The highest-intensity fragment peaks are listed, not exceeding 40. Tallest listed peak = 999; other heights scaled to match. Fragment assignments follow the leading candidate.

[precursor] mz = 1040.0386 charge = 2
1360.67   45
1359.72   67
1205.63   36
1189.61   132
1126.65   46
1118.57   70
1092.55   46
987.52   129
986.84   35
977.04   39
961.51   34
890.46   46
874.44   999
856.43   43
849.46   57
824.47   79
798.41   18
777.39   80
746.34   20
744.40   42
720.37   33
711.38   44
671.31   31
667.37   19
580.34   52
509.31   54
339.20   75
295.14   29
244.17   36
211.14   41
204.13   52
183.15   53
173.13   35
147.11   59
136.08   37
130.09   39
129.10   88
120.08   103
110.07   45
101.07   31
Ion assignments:
147.11: y1
204.13: y2
777.39: y7
874.44: y8
987.52: y9
1118.57: y10
1189.61: y11
1359.72: y12
744.40: y13²⁺
849.46: y15²⁺
295.14: b2
720.37: b6
961.51: b8
1092.55: b9
1205.63: b10
129.10: y1-H2O
130.09: y1-NH3
856.43: y8-H2O
183.15: int(PL-CO)
211.14: int(PL)
339.20: int(PLQ)
509.31: int(PLQK(ac))
580.34: int(PLQK(ac)A)
671.31: int(PPNSFQ)
711.38: int(PLQK(ac)AM)
101.07: immonium Q
120.08: immonium F
Top candidate: FFSPLQK(ac)AMLPPNSFQGK
Probability: 0.85
Other candidates: (ac)-FFSPLQKAMLPPNSFQGK (0.15)
Localization is not certain.
Modified residues: acetylation on K7; Molecular formula: C98H147N23O25S; Monoisotopic mass: 2078.0659 Da; Precursor error: -1.6 ppm; Share of listed intensity explained: 83%; Bond coverage: 11 of 17; Precursor neutral mass: 2078.063 Da; Residues the ladder does not order: P4-L5, P12-Q16

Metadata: The analysed material came from Homo sapiens. Recorded for this sample: method: Q Exactive, LC-MS/MS. The digestion used trypsin. The peptide ions were fragmented by HCD.